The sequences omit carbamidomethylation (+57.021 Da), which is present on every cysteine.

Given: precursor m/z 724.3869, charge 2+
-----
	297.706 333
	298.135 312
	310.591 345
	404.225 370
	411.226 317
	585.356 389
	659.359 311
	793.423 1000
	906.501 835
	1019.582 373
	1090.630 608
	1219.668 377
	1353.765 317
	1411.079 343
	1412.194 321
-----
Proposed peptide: MPEALLFLEGATR
Certainty: 99%
PTMs: none
Elemental formula: C65H106N16O19S
Calculated monoisotopic mass: 1446.7541 Da
Mass error: +3.6 ppm
Cleavages seen: 6 of 12
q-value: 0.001
Protein match: Nulp1-pending protein (CELE_K07A12.1, P90919)
Protein positions: 455-467
Fragment assignments:
| m/z | ion |
|---|---|
| 404.225 | y4+ |
| 411.226 | internal-PEAL |
| 793.423 | y7+ |
| 906.501 | y8+ |
| 1019.582 | y9+ |
| 1090.630 | y10+ |
| 1219.668 | y11+ |

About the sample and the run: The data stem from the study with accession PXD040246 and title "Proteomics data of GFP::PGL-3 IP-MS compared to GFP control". The sample originates from Caenorhabditis elegans. Experimental condition: material: embryos; treatment: heat stress (26 °C); extract: GFP-Trap immunoprecipitation. Enzyme: trypsin. Peptides were fragmented with HCD and the spectra were recorded on Orbitrap Exploris 480.